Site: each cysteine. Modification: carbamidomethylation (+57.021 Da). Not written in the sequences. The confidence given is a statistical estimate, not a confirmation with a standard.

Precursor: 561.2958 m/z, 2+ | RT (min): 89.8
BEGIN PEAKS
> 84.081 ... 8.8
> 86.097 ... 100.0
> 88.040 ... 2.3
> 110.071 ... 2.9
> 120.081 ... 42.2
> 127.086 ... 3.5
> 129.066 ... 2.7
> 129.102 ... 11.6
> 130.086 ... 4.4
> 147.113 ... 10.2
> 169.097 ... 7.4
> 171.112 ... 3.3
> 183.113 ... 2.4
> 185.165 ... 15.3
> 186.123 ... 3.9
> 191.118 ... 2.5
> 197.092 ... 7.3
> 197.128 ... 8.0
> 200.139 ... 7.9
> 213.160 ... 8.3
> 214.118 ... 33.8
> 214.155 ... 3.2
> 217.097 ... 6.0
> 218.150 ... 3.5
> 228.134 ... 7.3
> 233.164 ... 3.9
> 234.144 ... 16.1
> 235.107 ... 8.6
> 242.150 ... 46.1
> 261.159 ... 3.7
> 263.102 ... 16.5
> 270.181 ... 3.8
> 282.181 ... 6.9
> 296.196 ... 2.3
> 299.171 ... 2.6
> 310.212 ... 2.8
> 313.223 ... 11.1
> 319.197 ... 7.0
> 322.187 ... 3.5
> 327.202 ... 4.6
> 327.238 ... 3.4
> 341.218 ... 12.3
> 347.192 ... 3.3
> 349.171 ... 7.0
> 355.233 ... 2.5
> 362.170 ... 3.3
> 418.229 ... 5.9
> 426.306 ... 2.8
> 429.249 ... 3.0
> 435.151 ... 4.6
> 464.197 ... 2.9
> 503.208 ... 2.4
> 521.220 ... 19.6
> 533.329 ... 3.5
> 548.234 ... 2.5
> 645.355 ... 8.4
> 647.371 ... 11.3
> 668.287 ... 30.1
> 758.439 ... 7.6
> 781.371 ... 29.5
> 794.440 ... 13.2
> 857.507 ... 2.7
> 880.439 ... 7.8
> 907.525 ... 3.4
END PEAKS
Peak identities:
147.113 y1 +K
234.144 y2 +S
349.171 y3 +D
464.197 y4 +N(+0.98)
521.220 y5 +G
668.287 y6 +F
781.371 y7 +L
880.439 y8 +V
129.066 b2 +AG
242.150 b3 +L
341.218 b4 +V
129.102 y1-H2O
130.086 y1-NH3
503.208 y5-H2O
214.155 a3
313.223 a4
171.112 int. GL
185.165 int. LV-CO
213.160 int. LV
233.164 int. LF-CO
261.159 int. LF
270.181 int. GLV
435.151 int. FGN(+0.98)D
84.081 Imm-K-NH3
86.097 Imm-L/I
88.040 Imm-D
120.081 Imm-F
Top hit: AGLVLFGN(+0.98)DSK [almost certain, 99%]
Mods: deamidation on N8
Calculated monoisotopic mass: 1120.5764 Da
Bonds covered: 9 of 10
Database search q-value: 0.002
Species: Dicentrarchus labrax
Order not shown by the fragments: A1-G2

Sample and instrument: The sample was obtained from Dicentrarchus labrax. The proteins underwent trypsin digestion. Acquisition instrument: Q Exactive.